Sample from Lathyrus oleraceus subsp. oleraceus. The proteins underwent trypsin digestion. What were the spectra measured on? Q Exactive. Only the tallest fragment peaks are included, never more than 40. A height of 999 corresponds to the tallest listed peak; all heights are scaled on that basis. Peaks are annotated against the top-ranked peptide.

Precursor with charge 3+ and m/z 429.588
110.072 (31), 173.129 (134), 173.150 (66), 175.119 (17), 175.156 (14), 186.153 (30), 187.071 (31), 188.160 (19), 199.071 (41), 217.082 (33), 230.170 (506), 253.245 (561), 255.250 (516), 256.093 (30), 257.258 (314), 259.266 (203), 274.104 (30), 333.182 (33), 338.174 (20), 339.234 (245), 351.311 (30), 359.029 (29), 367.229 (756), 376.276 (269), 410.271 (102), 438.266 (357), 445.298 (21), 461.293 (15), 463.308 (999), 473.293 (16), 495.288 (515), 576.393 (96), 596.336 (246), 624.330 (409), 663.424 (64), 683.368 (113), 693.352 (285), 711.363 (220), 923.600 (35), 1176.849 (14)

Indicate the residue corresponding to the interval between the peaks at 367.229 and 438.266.
The interval measures 71.037 and matches alanine (A), residue mass 71.037.

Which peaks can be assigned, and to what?
y1 +K[+229.1629]	376.276
y2 +S	463.308
y3 +I	576.393
y4 +S	663.424
b1 +[+229.1629]-H	367.229
b2 +A	438.266
b3 +G	495.288
b4 +E	624.330
b5 +S	711.363
y2-H2O	445.298
b5-H2O	693.352
a1	339.234
a2	410.271
a4	596.336
a5	683.368
GE internal	187.071
ES-H2O internal	199.071
ES internal	217.082
GES-H2O internal	256.093
GES internal	274.104
immonium H	110.072
intact tag	230.170

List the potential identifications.
[+229.1629]-HAGESISK[+229.1629]
ID confidence: secure, 99%
Other possibilities: nothing close